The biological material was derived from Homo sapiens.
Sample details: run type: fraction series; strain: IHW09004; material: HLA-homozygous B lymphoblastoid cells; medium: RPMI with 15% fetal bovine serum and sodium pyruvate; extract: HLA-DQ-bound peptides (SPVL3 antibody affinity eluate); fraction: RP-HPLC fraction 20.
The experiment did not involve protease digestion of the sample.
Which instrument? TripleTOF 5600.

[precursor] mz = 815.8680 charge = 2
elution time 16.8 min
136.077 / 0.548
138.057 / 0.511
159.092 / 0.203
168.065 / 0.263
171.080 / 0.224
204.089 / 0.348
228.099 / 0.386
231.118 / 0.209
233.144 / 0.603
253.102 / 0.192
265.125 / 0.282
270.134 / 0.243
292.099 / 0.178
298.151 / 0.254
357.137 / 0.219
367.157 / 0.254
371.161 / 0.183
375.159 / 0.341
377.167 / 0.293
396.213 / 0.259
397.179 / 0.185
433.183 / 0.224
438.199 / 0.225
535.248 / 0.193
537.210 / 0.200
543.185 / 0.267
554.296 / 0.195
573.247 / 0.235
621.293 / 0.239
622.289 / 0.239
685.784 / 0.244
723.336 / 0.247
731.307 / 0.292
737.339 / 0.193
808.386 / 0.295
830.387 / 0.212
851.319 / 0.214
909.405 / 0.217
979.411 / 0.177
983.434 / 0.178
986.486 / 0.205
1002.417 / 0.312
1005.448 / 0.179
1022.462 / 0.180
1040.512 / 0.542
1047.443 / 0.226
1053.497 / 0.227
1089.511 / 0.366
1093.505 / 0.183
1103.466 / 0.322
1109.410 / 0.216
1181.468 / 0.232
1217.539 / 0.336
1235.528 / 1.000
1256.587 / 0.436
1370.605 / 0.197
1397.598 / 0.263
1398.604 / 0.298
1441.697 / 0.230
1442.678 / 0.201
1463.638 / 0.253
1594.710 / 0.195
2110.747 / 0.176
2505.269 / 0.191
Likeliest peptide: STGESEWKDTNYTL
Posterior probability: 90%
PTMs: none; Elemental formula: C70H103N17O28; Theoretical neutral mass: 1629.7158 Da; Matched intensity: 26%; Measured neutral mass: 1629.721 Da
Fragment assignments: 136.077 [Y immonium], 159.092 [W immonium], 171.080 [b2-18], 228.099 [b3-18], 396.213 [y3], 1002.417 [b9-18], 1040.512 [y8], 1103.466 [b10-18], 1235.528 [b11], 1256.587 [y10], 1398.604 [b12]